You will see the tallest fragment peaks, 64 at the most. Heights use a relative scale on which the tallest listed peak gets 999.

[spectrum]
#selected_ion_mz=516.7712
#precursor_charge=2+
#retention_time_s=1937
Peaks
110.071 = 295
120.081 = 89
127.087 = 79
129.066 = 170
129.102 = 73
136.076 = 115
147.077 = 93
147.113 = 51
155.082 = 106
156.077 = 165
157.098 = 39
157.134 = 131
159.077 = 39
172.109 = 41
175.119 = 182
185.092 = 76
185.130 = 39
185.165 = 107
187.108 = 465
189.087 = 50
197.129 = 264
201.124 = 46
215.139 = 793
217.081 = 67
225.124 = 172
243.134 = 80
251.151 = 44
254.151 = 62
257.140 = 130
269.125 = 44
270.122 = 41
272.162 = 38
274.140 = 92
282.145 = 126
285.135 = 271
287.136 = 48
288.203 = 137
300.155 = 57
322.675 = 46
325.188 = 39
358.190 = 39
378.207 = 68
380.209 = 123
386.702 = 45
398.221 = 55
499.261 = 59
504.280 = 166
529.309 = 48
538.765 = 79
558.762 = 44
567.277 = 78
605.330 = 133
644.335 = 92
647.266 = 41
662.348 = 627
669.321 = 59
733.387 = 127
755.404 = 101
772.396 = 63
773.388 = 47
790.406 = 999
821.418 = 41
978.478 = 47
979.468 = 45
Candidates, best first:
- EIGAGTSEIR, confident
Modified residues: none; Chemical formula: C42H73N13O17; Precursor mass error: +3.0 ppm; Explained intensity: 52%; Protein match: Isovaleryl-CoA dehydrogenase, mitochondrial (ivd, Q7ZTH9); Protein positions: 396-405; Neutral mass: 1031.528 Da; Cleavage: one end was not made by the enzyme
Annotated peaks: 790.406 is y8+ | 215.139 is a2+ | 662.348 is y6+ | 175.119 is y1+ | 225.124 is b2-H2O+ | 129.066 is int GA | 504.280 is y4+ | 288.203 is y2+ | 605.330 is y5+ | 733.387 is y7+ | 282.145 is b3-H2O+ | 644.335 is y6-H2O+ | 243.134 is b2+ | 217.081 is int SE | 772.396 is y8-H2O+ | 300.155 is b3+ | 189.087 is int TS | 287.136 is int GAGT | 322.675 is y6-H2O++ | 386.702 is y8-H2O++ | 358.190 is y7-H2O++ | 159.077 is int GT | 272.162 is a3+

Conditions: The biological source of the sample is Danio rerio. The sample: material: gut; genotype: wild type. The proteins were cleaved with trypsin. These are HCD spectra acquired on Orbitrap Exploris 480.